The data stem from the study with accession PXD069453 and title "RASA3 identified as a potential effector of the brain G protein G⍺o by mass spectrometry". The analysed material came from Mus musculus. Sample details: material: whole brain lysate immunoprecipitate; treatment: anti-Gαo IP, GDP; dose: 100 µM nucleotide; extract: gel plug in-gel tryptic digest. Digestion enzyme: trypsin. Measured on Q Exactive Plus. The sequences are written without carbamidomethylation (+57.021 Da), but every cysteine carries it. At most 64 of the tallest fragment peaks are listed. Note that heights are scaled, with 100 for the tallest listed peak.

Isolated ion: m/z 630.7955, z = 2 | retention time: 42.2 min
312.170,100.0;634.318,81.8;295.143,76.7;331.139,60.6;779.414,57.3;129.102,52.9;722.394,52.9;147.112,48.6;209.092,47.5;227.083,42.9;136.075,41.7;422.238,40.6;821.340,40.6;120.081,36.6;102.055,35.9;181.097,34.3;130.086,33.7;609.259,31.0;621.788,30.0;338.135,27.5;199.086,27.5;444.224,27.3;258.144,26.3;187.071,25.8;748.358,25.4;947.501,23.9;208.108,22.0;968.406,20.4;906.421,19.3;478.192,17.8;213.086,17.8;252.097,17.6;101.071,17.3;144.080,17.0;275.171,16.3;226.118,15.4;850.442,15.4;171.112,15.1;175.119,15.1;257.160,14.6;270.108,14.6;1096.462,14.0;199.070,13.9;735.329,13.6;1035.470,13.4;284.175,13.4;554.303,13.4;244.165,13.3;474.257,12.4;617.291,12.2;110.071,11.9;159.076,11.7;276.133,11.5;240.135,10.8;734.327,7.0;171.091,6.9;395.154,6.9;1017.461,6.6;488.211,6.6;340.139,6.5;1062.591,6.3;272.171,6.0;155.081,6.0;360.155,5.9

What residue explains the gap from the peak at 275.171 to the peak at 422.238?
That is a gap of 147.067, so it matches phenylalanine (F) (residue mass 147.068).

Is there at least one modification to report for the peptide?
No, none to report.

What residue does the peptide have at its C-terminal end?
That is lysine (K).

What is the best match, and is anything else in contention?
QPEGTNPDFQK
How sure: 0.99

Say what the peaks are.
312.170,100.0 [?];634.318,81.8 [y5];295.143,76.7 [?];331.139,60.6 [?];779.414,57.3 [?];129.102,52.9 [y1-18];722.394,52.9 [?];147.112,48.6 [y1];209.092,47.5 [b2-17];227.083,42.9 [?];136.075,41.7 [?];422.238,40.6 [y3];821.340,40.6 [b8-18];120.081,36.6 [Imm-F];102.055,35.9 [Imm-E];181.097,34.3 [?];130.086,33.7 [y1-17];609.259,31.0 [b6-18];621.788,30.0 [precursor-18^2];338.135,27.5 [b3-17];199.086,27.5 [?];444.224,27.3 [?];258.144,26.3 [y2-17];187.071,25.8 [?];748.358,25.4 [y6];947.501,23.9 [?];208.108,22.0 [b2-18];968.406,20.4 [b9-18];906.421,19.3 [y8];478.192,17.8 [?];213.086,17.8 [?];252.097,17.6 [?];101.071,17.3 [a1];144.080,17.0 [?];275.171,16.3 [y2];226.118,15.4 [b2];850.442,15.4 [?];171.112,15.1 [?];175.119,15.1 [?];257.160,14.6 [y2-18];270.108,14.6 [?];1096.462,14.0 [b10-18];199.070,13.9 [?];735.329,13.6 [?];1035.470,13.4 [y9];284.175,13.4 [?];554.303,13.4 [?];244.165,13.3 [?];474.257,12.4 [?];617.291,12.2 [y5-17];110.071,11.9 [?];159.076,11.7 [?];276.133,11.5 [?];240.135,10.8 [?];734.327,7.0 [?];171.091,6.9 [?];395.154,6.9 [b4-17];1017.461,6.6 [y9-18];488.211,6.6 [PDFQ internal];340.139,6.5 [?];1062.591,6.3 [?];272.171,6.0 [?];155.081,6.0 [?];360.155,5.9 [PDF internal]

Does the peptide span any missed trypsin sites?
The peptide contains none.

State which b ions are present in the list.
b2.

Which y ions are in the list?
y1, y2, y3, y5, y6, y8 and y9.

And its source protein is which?
G protein-regulated inducer of neurite outgrowth 3 (Gprin3, Q8BWS5), residues 443 to 453.